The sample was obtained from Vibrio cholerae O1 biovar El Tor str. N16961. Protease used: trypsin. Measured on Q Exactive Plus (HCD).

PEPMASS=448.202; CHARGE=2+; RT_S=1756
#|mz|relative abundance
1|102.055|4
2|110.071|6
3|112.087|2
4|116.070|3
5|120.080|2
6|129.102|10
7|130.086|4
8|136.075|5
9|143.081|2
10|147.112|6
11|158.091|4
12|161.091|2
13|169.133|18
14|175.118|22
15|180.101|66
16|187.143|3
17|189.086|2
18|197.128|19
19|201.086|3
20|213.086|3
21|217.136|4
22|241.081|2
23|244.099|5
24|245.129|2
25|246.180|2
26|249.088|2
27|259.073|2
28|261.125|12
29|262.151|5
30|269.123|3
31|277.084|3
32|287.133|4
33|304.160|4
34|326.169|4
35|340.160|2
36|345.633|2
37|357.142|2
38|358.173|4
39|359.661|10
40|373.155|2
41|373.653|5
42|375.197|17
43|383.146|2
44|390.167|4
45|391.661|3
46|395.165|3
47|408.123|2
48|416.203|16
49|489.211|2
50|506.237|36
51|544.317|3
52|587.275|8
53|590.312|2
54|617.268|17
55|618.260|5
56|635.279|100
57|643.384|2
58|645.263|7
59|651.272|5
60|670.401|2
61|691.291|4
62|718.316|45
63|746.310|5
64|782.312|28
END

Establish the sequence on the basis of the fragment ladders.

The precursor appears at m/z 448.202 with charge 2+; its neutral mass is 894.389 Da.

y series | from C-terminus | start H2O + H+ (19.018):
y1 175.118: +156.100 = R
y2 304.160: +129.042 = E
y3 375.197: +71.037 = A
y4 506.237: +131.040 = M
y5 635.279: +129.042 = E
y6 782.312: +147.033 = M(+15.99)
Difference between MH+ and the last y ion: 113.08 = L/I

Reading from the N-terminal end, the b series starts at a proton (1.007):
b2 261.125: +260.118 = possibly L/I + M(+15.99), or P + Y
b3 390.167: +129.042 = E

matched_peptide = LM[Oxidation]EMAER; calculated_mass = 894.394 Da. Telling L from I takes more than these masses.

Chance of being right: 99%
Matched peaks: imm. E (102.055) | imm. R-NH3 (112.087) | y(1)-NH3 (158.091) | y(1) (175.118) | b(2)-CH4SO (197.128) | internal-AE (201.086) | internal-M[Oxidation]E-CO (249.088) | internal-M[Oxidation]E-H2O (259.073) | b(2) (261.125) | internal-M[Oxidation]E (277.084) | y(2)-NH3 (287.133) | y(2) (304.160) | b(3)-CH4SO (326.169) | y(3)-NH3 (358.173) | y(6)-CH4SO^2+ (359.661) | y(3) (375.197) | y(6)-NH3^2+ (383.146) | b(3) (390.167) | y(6)^2+ (391.661) | internal-M[Oxidation]EM (408.123) | precursor-CH4SO^2+ (416.203) | y(4)-NH3 (489.211) | y(4) (506.237) | y(5)-H2O (617.268) | y(5) (635.279) | y(6)-CH4SO (718.316) | y(6) (782.312)